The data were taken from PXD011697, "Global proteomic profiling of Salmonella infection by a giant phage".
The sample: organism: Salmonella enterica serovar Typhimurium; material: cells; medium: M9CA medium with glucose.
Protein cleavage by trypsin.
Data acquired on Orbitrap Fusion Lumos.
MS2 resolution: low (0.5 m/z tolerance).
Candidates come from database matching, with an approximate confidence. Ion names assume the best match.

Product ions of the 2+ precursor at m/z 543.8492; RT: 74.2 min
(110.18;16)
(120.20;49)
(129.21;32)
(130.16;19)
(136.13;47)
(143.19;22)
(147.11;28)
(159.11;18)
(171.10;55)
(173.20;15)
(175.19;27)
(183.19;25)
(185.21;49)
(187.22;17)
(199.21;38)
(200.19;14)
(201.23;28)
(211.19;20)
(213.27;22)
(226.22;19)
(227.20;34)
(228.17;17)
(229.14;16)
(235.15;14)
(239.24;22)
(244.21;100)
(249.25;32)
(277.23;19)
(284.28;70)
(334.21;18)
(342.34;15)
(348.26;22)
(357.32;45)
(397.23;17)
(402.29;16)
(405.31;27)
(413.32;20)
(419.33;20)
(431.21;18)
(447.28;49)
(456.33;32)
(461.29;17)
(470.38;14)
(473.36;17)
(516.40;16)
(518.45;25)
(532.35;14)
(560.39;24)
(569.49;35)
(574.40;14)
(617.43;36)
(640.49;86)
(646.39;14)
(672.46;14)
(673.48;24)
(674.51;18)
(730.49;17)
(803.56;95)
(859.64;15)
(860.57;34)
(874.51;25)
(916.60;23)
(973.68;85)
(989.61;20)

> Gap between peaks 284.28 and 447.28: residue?
Gap 163.00: tyrosine (Y), residue mass 163.06.

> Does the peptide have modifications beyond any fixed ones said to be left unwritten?
Negative.

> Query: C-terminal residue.
Lysine [K].

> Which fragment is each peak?
129.21: y1-H2O | 136.13: imm. Y | 143.19: a2 | 147.11: y1 | 171.10: b2 | 226.22: y2-H2O | 227.20: y2-NH3 | 244.21: y2 | 284.28: b3 | 357.32: y3 | 402.29: y7^2+ | 419.33: a4 | 447.28: b4 | 456.33: y4 | 518.45: b5 | 569.49: y5 | 640.49: y6 | 730.49: b7 | 803.56: y7 | 916.60: y8 | 973.68: y9

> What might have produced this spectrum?
IGLYAIVLPK, confident, 99%

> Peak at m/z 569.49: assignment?
The ion y5 accounts for m/z 569.49: the last 5 residues (IVLPK), charge 1+.

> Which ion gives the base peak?
m/z 244.21: y2, the last 2 residues (PK), charge 1+.